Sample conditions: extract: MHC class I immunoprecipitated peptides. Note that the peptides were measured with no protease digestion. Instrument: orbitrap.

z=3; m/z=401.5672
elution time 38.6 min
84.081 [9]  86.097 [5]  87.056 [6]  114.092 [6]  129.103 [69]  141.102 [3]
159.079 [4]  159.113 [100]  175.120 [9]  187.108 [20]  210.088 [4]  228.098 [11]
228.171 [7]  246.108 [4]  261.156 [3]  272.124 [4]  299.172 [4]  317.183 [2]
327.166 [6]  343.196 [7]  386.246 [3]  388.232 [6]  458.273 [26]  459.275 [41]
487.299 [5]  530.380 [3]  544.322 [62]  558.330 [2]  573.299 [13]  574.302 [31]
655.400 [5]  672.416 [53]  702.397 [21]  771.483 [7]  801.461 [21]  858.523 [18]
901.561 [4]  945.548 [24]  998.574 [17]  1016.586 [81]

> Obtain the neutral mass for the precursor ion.
Take the m/z, subtract 1.00728, multiply what remains by 3, and you get 1201.680 Da.

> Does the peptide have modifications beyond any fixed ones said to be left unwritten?
No, nothing to report.

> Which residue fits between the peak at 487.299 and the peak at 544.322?
Here the gap is 57.023, a match for glycine (G) with its residue mass of 57.021.

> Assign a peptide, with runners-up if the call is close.
SVASSVKGVVNR, 0.99

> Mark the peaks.
- 175.120: y1
- 388.232: y3
- 487.299: y4
- 544.322: y5
- 672.416: y6
- 771.483: y7
- 386.246: y7²⁺
- 858.523: y8
- 945.548: y9
- 1016.586: y10
- 558.330: y11²⁺
- 187.108: b2
- 998.574: y10-H2O
- 327.166: b4-H2O
- 159.113: a2
- 228.098: internal ASS-H2O
- 228.171: internal VK
- 246.108: internal ASS
- 84.081: K-NH3 immonium
- 87.056: N immonium

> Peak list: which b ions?
b2.

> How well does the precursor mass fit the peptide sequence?
From the calculated m/z, 401.5666, an error of +1.6 ppm follows.

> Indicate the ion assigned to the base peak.
m/z 159.113 corresponds to a2, i.e. the first 2 residues (SV), charge 1+, minus CO.